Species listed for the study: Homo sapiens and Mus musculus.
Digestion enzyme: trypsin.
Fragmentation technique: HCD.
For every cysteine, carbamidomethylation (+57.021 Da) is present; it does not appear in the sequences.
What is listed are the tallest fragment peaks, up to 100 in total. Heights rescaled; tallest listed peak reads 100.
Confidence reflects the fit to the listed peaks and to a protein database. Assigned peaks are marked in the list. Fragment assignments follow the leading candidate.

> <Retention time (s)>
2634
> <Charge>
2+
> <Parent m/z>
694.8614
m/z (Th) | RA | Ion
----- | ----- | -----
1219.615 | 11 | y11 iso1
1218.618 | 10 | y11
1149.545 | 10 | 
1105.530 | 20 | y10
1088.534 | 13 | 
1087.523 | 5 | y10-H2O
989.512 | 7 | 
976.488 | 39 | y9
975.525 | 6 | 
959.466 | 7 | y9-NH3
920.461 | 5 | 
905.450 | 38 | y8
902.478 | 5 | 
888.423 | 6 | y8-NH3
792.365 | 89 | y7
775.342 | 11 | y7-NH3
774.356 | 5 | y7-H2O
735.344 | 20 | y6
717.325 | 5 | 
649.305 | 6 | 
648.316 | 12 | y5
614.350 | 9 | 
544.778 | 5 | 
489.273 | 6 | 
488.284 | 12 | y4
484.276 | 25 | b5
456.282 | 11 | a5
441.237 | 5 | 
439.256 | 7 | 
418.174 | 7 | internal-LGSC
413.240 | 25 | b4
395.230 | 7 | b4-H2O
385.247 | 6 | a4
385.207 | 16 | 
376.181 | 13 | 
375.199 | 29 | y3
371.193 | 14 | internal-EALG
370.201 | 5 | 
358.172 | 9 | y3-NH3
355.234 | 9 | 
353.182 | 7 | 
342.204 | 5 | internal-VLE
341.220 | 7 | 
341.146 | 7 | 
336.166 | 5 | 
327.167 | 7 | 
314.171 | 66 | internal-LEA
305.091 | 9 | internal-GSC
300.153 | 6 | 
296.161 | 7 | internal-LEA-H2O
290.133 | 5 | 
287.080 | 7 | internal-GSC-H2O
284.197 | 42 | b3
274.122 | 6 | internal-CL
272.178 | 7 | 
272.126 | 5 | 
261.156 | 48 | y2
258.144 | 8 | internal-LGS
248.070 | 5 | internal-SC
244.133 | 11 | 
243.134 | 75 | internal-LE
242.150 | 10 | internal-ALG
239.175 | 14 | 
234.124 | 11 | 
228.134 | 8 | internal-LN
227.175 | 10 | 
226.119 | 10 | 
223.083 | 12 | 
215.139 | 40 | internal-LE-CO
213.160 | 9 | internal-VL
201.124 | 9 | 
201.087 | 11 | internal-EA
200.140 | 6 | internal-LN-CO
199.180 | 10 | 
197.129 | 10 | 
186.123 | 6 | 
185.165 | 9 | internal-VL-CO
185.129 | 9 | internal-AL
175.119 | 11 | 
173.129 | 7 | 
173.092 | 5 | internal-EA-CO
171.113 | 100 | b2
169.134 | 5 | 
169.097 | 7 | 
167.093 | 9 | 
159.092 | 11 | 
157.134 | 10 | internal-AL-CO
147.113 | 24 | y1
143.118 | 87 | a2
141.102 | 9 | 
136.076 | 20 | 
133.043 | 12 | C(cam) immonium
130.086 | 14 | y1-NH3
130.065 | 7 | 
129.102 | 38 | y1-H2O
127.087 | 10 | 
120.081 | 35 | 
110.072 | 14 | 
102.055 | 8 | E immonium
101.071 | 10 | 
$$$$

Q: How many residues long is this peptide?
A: Residues: 13.

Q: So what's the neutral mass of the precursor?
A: M = (m/z − 1.00728) × 2 = 1387.708 Da.

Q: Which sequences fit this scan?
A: AVLEALGSCLNNK
Probability correct: 0.99
Other possibilities: n/a

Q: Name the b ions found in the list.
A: b2, b3, b4 and b5.

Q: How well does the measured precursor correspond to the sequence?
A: By calculation the m/z is 694.8638, which means an error of -3.4 ppm.

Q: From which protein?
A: Serine hydroxymethyltransferase, cytosolic (SHMT1, P34896, Homo sapiens), residues 60 to 72 (other genes whose proteins hold it: 1).